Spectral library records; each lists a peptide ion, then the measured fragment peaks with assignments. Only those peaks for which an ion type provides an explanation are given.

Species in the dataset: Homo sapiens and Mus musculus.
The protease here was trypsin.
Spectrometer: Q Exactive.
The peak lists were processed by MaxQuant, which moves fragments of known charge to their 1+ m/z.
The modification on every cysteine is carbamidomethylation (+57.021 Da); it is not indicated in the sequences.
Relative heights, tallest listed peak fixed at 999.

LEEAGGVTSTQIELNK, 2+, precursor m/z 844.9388
1. m/z: 129.102; Int: 204 y1-H2O
2. m/z: 147.113; Int: 210 y1
3. m/z: 215.139; Int: 518 a2
4. m/z: 243.134; Int: 813 b2
5. m/z: 258.145; Int: 180 internal GVT
6. m/z: 261.155; Int: 176 y2
7. m/z: 372.177; Int: 282 b3
8. m/z: 374.239; Int: 205 y3
9. m/z: 503.283; Int: 351 y4
10. m/z: 616.367; Int: 194 y5
11. m/z: 932.505; Int: 321 y8
12. m/z: 1033.552; Int: 999 y9
13. m/z: 1132.621; Int: 170 y10
14. m/z: 1189.642; Int: 280 y11
15. m/z: 1246.665; Int: 585 y12
16. m/z: 1317.702; Int: 279 y13
Est. probability: 99%

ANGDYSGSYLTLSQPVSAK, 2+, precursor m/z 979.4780
1. m/z: 136.076; Int: 214 imm(Y)
2. m/z: 147.113; Int: 94 y1
3. m/z: 172.072; Int: 53 internal NG
4. m/z: 186.087; Int: 114 b2
5. m/z: 218.150; Int: 59 y2
6. m/z: 243.109; Int: 51 b3
7. m/z: 284.161; Int: 55 internal PVS
8. m/z: 287.099; Int: 79 internal NGD
9. m/z: 305.182; Int: 310 y3
10. m/z: 340.125; Int: 80 b4-H2O
11. m/z: 341.109; Int: 122 b4-NH3
12. m/z: 355.197; Int: 45 internal PVSA
13. m/z: 358.136; Int: 126 b4
14. m/z: 483.293; Int: 78 y5-H2O
15. m/z: 501.303; Int: 999 y5
16. m/z: 611.352; Int: 58 y6-H2O
17. m/z: 612.335; Int: 139 y6-NH3
18. m/z: 629.362; Int: 51 y6
19. m/z: 716.394; Int: 456 y7
20. m/z: 829.478; Int: 241 y8
21. m/z: 930.525; Int: 541 y9
22. m/z: 1043.611; Int: 353 y10
23. m/z: 1206.673; Int: 215 y11
24. m/z: 1293.709; Int: 156 y12
25. m/z: 1350.725; Int: 389 y13
26. m/z: 1419.746; Int: 51 y14-H2O
27. m/z: 1437.760; Int: 382 y14
28. m/z: 1600.826; Int: 77 y15
Est. probability: 99%

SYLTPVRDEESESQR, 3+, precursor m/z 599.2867
1. m/z: 136.076; Int: 200 imm(Y)
2. m/z: 175.119; Int: 104 y1
3. m/z: 187.144; Int: 70 internal LT-CO
4. m/z: 215.139; Int: 81 internal LT
5. m/z: 216.098; Int: 20 internal SQ
6. m/z: 223.108; Int: 999 a2
7. m/z: 251.102; Int: 366 b2
8. m/z: 286.152; Int: 21 y2-NH3
9. m/z: 364.186; Int: 68 b3
10. m/z: 390.209; Int: 69 y3
11. m/z: 465.234; Int: 31 b4
12. m/z: 519.255; Int: 26 y4
13. m/z: 606.284; Int: 80 y5
14. m/z: 657.308; Int: 25 y11-H2O²⁺
15. m/z: 657.803; Int: 43 y11-NH3²⁺
16. m/z: 735.327; Int: 46 y6
17. m/z: 864.367; Int: 27 y7
18. m/z: 979.395; Int: 59 y8
19. m/z: 1331.619; Int: 522 y11
20. m/z: 1388.642; Int: 123 b12-H2O
21. m/z: 1432.667; Int: 354 y12
22. m/z: 1527.740; Int: 128 y13-H2O
23. m/z: 1545.750; Int: 562 y13
Est. probability: 99%